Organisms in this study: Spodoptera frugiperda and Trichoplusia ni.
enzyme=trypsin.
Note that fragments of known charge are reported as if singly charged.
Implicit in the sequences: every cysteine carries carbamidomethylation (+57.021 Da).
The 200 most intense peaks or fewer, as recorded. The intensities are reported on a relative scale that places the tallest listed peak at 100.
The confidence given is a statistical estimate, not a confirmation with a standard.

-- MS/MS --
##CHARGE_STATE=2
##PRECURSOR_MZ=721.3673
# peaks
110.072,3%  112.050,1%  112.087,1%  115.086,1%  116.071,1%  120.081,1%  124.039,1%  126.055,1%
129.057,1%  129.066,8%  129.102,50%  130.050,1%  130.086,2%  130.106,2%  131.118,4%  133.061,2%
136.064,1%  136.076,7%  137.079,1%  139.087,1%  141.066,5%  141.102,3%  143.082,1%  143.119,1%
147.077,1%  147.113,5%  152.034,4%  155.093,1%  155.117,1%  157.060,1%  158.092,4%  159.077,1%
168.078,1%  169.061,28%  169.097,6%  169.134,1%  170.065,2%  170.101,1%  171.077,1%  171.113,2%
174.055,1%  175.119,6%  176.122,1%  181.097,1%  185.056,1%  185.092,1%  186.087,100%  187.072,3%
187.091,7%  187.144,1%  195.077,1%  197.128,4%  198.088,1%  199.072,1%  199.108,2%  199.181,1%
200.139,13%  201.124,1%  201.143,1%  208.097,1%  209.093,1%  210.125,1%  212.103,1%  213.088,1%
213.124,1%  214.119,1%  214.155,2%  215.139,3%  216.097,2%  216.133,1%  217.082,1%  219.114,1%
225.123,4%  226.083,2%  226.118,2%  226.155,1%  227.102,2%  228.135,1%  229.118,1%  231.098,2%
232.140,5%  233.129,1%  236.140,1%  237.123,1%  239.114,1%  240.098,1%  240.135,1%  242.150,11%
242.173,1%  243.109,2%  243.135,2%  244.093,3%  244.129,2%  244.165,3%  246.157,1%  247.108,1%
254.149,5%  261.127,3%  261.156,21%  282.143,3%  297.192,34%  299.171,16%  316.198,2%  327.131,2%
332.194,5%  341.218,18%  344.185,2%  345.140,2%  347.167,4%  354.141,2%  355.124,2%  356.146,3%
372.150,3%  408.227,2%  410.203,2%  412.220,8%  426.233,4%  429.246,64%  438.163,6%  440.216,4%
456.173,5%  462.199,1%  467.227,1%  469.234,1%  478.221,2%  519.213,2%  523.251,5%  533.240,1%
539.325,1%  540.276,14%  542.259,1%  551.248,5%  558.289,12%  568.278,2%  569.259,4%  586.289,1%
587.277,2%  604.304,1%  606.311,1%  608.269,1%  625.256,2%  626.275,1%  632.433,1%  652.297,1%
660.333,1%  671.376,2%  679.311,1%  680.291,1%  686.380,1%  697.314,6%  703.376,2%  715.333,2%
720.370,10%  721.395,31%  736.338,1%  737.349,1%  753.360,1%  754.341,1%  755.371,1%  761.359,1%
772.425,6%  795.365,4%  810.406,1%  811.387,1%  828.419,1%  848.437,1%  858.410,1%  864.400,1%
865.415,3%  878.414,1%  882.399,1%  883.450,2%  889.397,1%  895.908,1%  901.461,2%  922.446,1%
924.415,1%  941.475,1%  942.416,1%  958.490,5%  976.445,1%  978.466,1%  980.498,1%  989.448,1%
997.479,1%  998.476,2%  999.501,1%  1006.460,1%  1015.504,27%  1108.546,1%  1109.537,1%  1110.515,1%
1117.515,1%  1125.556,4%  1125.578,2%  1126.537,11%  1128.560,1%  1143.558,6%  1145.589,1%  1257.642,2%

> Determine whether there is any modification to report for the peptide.
Modifications to report: none.

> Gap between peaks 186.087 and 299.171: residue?
With a residue mass of 113.084, leucine or isoleucine (L/I) matches the gap of 113.084.

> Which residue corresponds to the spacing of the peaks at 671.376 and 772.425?
A difference of 101.049 is observed; it matches threonine (T), residue mass 101.048.

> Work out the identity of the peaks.
133.061 [y1 +N], 261.156 [y2 +K], 332.194 [y3 +A], 429.246 [y4 +P], 558.289 [y5 +E], 671.376 [y6 +I], 772.425 [y7 +T], 901.461 [y8 +E], 958.490 [y9 +G], 1015.504 [y10 +G], 1143.558 [y11 +Q], 186.087 [b2 +GQ], 299.171 [b3 +I], 244.129 [y2-NH3], 412.220 [y4-NH3], 540.276 [y5-H2O], 883.450 [y8-H2O], 998.476 [y10-NH3], 1125.556 [y11-H2O], 1126.537 [y11-NH3], 168.078 [b2-H2O], 169.061 [b2-NH3], 282.143 [b3-NH3], 410.203 [b4-NH3], 467.227 [b5-NH3], 652.297 [b7-H2O], 753.360 [b8-H2O], 754.341 [b8-NH3], 158.092 [a2], 141.102 [PA-CO internal], 159.077 [GE-CO internal], 169.097 [PA internal], 187.072 [GE internal], 187.144 [TI-CO internal], 197.128 [TI-H2O internal], 199.108 [EP-CO internal], 200.139 [AK internal], 209.093 [EP-H2O internal], 213.088 [ET-H2O internal], 214.155 [QI-CO internal], 215.139 [TI internal], 225.123 [IE-H2O internal], 226.083 [GGE-H2O internal], 227.102 [EP internal], 231.098 [ET internal], 242.150 [QI internal], 243.109 [QGG internal], 243.135 [IE internal], 244.093 [GGE internal], 297.192 [PAK internal], 345.140 [GGET internal], 372.150 [QGGE internal], 426.233 [EPAK internal], 170.065 [b2-NH3 13C], 170.101 [PA internal 13C], 187.091 [b2 13C], 201.143 [AK internal 13C]

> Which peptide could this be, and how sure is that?
1. GQIQGGETIEPAKN (very high)

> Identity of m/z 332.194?
That's y3 at m/z 332.194, in other words the last 3 residues (AKN), charge 1+.

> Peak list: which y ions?
y1, y2, y3, y4, y5, y6, y7, y8, y9, y10 and y11.

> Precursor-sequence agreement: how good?
Calculated m/z 721.3677 implies an error of -0.6 ppm.

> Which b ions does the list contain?
b2 and b3.